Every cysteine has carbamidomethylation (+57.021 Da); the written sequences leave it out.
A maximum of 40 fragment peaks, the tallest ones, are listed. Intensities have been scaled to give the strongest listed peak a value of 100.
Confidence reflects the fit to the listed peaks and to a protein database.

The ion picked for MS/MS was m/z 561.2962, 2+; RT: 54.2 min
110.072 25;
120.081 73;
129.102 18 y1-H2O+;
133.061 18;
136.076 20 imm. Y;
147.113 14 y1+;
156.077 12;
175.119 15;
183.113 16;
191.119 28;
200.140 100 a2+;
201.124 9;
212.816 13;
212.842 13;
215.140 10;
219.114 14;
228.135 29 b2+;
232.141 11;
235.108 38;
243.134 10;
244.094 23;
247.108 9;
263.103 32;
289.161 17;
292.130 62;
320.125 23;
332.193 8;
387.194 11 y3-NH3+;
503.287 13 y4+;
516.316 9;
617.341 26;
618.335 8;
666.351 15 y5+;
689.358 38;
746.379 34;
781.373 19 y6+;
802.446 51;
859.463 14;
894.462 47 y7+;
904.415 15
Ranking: {"NILDYVQEK": "near certain"}
Formula: C50H80N12O17; Calculated monoisotopic mass: 1120.5764 Da; Precursor error: +1.3 ppm; Share of listed intensity explained: 30%; Backbone bonds with an ion: 5 of 8; From protein: Tetraspanin-15 (zgc:110329, Q568F4); Taxon: Danio rerio

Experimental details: The sample originates from Danio rerio. Conditions of this sample: material: gastrointestinal tract. enzyme=trypsin. For these measurements the instrument was Q Exactive HF and fragmentation was done by HCD.